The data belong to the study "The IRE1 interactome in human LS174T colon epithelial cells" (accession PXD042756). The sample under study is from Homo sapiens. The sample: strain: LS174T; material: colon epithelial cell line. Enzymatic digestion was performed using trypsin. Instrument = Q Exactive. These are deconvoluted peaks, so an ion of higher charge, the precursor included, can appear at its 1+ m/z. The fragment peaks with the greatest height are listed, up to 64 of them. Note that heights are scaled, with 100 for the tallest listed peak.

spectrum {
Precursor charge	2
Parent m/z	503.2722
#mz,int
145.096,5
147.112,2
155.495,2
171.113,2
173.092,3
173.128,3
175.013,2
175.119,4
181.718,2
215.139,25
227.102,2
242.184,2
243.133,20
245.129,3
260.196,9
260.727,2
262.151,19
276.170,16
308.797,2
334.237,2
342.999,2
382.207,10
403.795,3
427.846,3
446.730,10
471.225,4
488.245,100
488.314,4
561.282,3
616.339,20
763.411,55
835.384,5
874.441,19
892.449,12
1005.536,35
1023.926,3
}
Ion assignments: y1+ at 175.119, a2+ at 215.139, int PE at 227.102, b2+ at 243.133, y2+ at 262.151, int FK at 276.170, y6++ at 382.207, y7++ at 446.730, y4+ at 488.245, y5+ at 616.339, y6+ at 763.411, y7-H2O+ at 874.441, y7+ at 892.449, precursor+ at 1005.536
ID: IEFKPESR, 0.99
Modified residues: none
Bond coverage: 6 of 7
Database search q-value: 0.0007
Source protein: Unconventional myosin-Ib (MYO1B, O43795)
Location: 284-291
Measured neutral mass: 1004.530 Da
Termini: one end was not made by the enzyme
Order not shown by the fragments: P5-E6